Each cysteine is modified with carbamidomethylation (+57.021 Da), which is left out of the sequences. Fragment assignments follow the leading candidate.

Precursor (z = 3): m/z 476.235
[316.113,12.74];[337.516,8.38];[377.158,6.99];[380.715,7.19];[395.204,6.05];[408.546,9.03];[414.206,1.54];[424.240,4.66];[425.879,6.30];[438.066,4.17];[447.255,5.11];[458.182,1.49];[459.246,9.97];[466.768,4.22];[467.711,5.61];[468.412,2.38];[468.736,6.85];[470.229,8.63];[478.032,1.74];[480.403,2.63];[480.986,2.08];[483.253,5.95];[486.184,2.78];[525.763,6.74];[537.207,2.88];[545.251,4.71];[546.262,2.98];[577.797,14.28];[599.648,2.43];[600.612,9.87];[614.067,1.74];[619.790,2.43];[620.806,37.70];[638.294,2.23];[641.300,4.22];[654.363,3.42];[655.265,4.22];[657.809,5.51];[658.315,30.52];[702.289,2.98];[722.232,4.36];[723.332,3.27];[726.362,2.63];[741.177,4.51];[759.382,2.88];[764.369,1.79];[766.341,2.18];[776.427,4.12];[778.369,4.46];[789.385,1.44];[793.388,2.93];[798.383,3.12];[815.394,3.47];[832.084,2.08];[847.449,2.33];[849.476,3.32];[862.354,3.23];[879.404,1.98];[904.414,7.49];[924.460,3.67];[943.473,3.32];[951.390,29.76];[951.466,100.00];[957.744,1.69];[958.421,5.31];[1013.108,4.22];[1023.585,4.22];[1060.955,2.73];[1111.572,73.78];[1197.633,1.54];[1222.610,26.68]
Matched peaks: y6 776.427; y7 +A 847.449; y7(2+) 424.240; y9 +TY 1111.572; y10(2+) +E 620.806; y10(3+) 414.206; b3 +DAE 316.113; y10-H2O 1222.610; precursor-H2O(3+) 470.229
Candidate sequences:
#1 DAETYAEKDKTR - medium
Precursor neutral mass: 1425.683 Da

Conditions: The sample was taken from Chlamydomonas reinhardtii. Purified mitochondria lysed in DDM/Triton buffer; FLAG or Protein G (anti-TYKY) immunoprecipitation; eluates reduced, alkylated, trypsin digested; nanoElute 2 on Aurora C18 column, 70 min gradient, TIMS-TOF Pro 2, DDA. The sample: material: purified mitochondria; extract: immunoprecipitation eluate. Digested with trypsin. Instrument for these spectra: Q Exactive.